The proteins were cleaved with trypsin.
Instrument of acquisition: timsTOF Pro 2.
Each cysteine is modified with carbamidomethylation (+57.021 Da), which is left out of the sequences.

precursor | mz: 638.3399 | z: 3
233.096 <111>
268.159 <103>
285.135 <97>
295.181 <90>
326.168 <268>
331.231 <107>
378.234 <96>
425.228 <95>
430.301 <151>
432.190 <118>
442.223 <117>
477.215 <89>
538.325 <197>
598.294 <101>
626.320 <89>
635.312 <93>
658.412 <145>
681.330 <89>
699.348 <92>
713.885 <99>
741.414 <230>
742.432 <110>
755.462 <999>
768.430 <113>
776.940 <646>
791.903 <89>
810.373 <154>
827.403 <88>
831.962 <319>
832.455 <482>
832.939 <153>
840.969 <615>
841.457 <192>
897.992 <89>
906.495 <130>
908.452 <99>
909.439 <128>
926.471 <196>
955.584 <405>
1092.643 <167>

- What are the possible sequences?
  * TMQALEFHTVPVEVLAK 99%

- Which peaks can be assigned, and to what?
  233.096 [b2]; 285.135 [FH internal]; 326.168 [PVE internal]; 331.231 [y3]; 378.234 [y7^2+]; 430.301 [y4]; 432.190 [b4]; 538.325 [PVEVL internal]; 658.412 [y6]; 741.414 [y13^2+]; 755.462 [y7]; 768.430 [y14-17^2+]; 776.940 [y14^2+]; 791.903 [b14^2+]; 831.962 [y15-18^2+]; 832.455 [y15-17^2+]; 840.969 [y15^2+]; 897.992 [y16-17^2+]; 906.495 [y16^2+]; 955.584 [y9]; 1092.643 [y10]

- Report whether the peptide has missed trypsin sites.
  It has none.

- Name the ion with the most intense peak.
  The identity of the m/z 755.462 peak is y7: the last 7 residues (PVEVLAK), charge 1+.

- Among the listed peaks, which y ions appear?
  y3, y4, y6, y7, y9, y10, y13, y14, y15 and y16.

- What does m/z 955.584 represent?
  The signal at m/z 955.584 is annotated y9: the last 9 residues (TVPVEVLAK), charge 1+.